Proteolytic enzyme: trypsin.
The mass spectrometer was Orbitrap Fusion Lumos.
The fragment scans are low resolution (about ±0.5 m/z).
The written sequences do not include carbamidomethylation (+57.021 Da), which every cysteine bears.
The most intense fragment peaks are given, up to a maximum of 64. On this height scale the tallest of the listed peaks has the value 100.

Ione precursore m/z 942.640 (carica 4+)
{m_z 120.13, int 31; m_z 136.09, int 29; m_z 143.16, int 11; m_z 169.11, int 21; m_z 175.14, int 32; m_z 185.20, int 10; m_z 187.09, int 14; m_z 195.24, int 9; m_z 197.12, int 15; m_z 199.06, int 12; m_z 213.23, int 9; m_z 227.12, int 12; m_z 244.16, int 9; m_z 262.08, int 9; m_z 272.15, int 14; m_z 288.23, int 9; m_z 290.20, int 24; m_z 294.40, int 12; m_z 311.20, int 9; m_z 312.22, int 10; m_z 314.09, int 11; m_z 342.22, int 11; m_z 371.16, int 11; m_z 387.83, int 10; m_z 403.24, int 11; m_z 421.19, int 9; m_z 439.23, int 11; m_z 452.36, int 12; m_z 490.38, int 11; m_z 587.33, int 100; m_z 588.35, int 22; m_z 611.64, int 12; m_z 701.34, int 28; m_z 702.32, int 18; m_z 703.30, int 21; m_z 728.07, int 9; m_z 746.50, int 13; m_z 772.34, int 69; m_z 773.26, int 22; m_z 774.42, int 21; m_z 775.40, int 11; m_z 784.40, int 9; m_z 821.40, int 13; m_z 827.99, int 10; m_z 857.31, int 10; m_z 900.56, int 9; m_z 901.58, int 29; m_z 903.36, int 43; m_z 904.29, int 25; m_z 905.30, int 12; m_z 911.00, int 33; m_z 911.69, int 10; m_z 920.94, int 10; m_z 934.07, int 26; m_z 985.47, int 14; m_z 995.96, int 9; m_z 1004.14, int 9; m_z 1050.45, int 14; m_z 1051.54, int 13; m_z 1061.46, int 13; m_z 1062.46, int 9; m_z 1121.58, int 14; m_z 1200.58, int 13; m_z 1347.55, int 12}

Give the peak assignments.
  175.14 y1 +R
  290.20 y2 +D
  403.24 y3 +I
  490.38 y4 +S
  587.33 y5 +P
  294.40 y5++
  701.34 y6 +N
  772.34 y7 +A
  1061.46 y9 +CE
  371.16 b3 +RVD
  703.30 b6 +TCA
  387.83 b7++ +A
  903.36 b8 +E
  452.36 b8++
  1050.45 b9 +F
  1121.58 b10 +A
  272.15 y2-H2O
  901.58 y8 or b16-H2O++
  120.13 F immonium
  136.09 Y immonium
  588.35 y5 M+1
  773.26 y7 M+1
  904.29 b8 M+1
  1062.46 y9 M+1

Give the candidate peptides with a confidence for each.
RVDTCAAEFATDTAYM[Oxidation]YSTYEDECEANPSIDR
Estimated confidence: very likely
Competing matches: RVDTCAAEFATDTAYM[Oxidation]YSTYEDECEANPSVER - long shot
More than one sequence is compatible with the scan.

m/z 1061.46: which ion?
m/z 1061.46 is identified as y9, representing the last 9 residues (CEANPSIDR), charge 1+.

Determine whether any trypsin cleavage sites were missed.
The missed-cleavage count is 1, with no cut after R1.

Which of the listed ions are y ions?
y1, y2, y3, y4, y5, y6, y7 and y9.

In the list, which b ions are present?
b3, b6, b7, b8, b9 and b10.